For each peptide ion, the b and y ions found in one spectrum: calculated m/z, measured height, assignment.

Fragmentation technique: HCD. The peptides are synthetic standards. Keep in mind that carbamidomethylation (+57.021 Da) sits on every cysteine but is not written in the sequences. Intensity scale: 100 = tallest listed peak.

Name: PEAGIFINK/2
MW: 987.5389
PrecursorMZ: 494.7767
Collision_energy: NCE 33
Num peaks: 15
147.113 42 y1
227.103 100 b2
261.156 89 y2
261.158 89 y4²⁺
298.140 33 b3
355.161 26 b4
374.240 29 y3
468.245 33 b5
521.308 34 y4
615.314 33 b6
634.392 4 y5
691.414 25 y6
728.398 9 b7
762.451 81 y7
891.493 55 y8

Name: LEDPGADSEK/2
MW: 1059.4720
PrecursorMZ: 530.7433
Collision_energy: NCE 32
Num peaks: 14
147.113 2 y1
243.134 33 b2
276.155 1 y2
352.167 17 y7²⁺
358.161 16 b3
363.187 7 y3
409.680 5 y8²⁺
478.214 4 y4
549.251 4 y5
583.272 1 b6
606.273 14 y6
703.326 100 y7
818.353 41 y8
947.395 12 y9

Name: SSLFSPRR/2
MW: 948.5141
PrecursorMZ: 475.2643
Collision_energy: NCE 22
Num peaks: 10
175.071 22 b2
175.119 88 y1
288.155 38 b3
331.690 58 y5²⁺
388.232 99 y6²⁺
428.273 69 y3
431.748 36 y7²⁺
515.305 73 y4
662.373 80 y5
775.410 100 b7

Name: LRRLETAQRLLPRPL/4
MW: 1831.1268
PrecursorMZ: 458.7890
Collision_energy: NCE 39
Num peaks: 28
132.102 6 y1
213.650 16 b3²⁺
229.155 57 y2
241.658 3 y4²⁺
270.192 7 b2
334.714 15 b5²⁺
375.560 39 b9³⁺
385.238 11 b6²⁺
413.254 15 b10³⁺
420.756 26 b7²⁺
450.949 24 b11³⁺
482.309 100 y4
484.785 34 b8²⁺
496.822 8 y8²⁺
521.654 16 y13³⁺
532.340 27 y9²⁺
535.334 3 b13³⁺
562.836 3 b9²⁺
582.864 40 y10²⁺
595.393 28 y5
647.385 17 y11²⁺
668.420 4 b5
675.920 2 b11²⁺
703.928 8 y12²⁺
708.477 20 y6
724.446 10 b12²⁺
840.505 2 b7
968.564 3 b8

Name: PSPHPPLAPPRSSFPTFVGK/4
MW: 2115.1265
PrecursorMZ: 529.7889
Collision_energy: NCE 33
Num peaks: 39
147.113 18 y1
185.092 18 b2
204.134 38 y2
210.106 6 b4²⁺
258.632 5 b5²⁺
282.145 3 b3
303.203 11 y3
307.158 1 b6²⁺
324.689 3 y6²⁺
363.700 7 b7²⁺
399.219 15 b8²⁺
419.204 53 b4
440.575 4 y12³⁺
441.239 4 b13³⁺
450.271 4 y4
490.261 4 b14³⁺
516.257 9 b5
534.300 20 y15³⁺
556.295 4 b16³⁺
566.651 100 y16³⁺
574.322 2 b11²⁺
611.833 6 y11²⁺
612.337 23 y17³⁺
638.340 3 b18³⁺
644.688 8 y18³⁺
648.372 7 y6
660.359 26 y12²⁺
661.354 10 b13²⁺
673.699 15 y19³⁺
695.878 21 y13²⁺
726.393 4 b7
734.888 11 b14²⁺
752.420 12 y14²⁺
797.430 5 b8
800.946 32 y15²⁺
833.939 6 b16²⁺
849.472 44 y16²⁺
907.473 5 b17²⁺
1319.711 2 y12

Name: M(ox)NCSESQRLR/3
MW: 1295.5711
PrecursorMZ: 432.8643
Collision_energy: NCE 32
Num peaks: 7
175.119 61 y1
288.203 10 y2
330.201 54 y5²⁺
394.722 41 y6²⁺
438.238 100 y7²⁺
518.254 71 y8²⁺
575.275 53 y9²⁺

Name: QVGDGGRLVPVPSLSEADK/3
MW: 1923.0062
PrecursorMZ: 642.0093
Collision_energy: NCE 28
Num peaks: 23
147.113 10 y1
228.134 12 b2
262.140 3 y2
333.177 5 y3
392.209 3 b8²⁺
423.714 49 y8²⁺
441.743 7 b9²⁺
490.270 4 b10²⁺
521.774 3 y10²⁺
549.251 6 y5
662.336 8 y6
749.368 19 y7
762.923 18 y15²⁺
783.411 3 b8
831.944 3 b17²⁺
846.420 100 y8
848.947 78 y17²⁺
882.479 12 b9
889.458 3 b18²⁺
898.481 9 y18²⁺
945.489 5 y9
1042.542 28 y10
1078.600 7 b11

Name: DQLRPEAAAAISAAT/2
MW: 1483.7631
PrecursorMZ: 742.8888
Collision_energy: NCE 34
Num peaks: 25
120.066 7 y1
191.103 13 y2
244.093 9 b2
262.140 1 y3
349.172 2 y4
357.177 2 b3
405.709 8 b7²⁺
441.227 53 b8²⁺
462.256 1 y5
476.746 100 b9²⁺
512.265 47 b10²⁺
513.278 10 b4
533.293 1 y6
568.807 3 b11²⁺
612.323 7 b12²⁺
647.841 1 b13²⁺
739.373 5 b6
810.410 8 b7
881.448 27 b8
952.485 51 b9
1023.522 95 b10
1128.601 1 y12
1136.606 14 b11
1223.638 6 b12
1294.675 5 b13

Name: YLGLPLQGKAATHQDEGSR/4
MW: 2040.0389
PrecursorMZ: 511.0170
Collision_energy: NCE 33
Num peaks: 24
175.119 7 y1
277.155 14 b2
319.172 4 y3
334.176 10 b3
414.683 5 y7²⁺
448.215 7 y4
462.224 2 y13³⁺
499.918 4 y14³⁺
532.269 100 y15³⁺
536.244 5 y10²⁺
563.242 7 y5
569.964 3 y16³⁺
588.971 9 y17³⁺
600.292 4 y11²⁺
626.666 3 y18³⁺
628.803 18 y12²⁺
691.301 9 y6
692.832 18 y13²⁺
749.374 10 y14²⁺
797.900 20 y15²⁺
828.359 3 y7
929.407 3 y8
1000.444 3 y9
1071.481 4 y10

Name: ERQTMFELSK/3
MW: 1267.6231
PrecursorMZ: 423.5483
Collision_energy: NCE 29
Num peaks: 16
147.113 38 y1
207.608 1 b3²⁺
234.145 63 y2
258.132 7 b4²⁺
286.151 12 b2
312.174 6 y5²⁺
347.229 52 y3
397.187 1 b6²⁺
414.210 19 b3
476.271 45 y4
515.257 94 b4
570.298 1 y9²⁺
623.340 100 y5
754.380 9 y6
793.366 6 b6
922.409 2 b7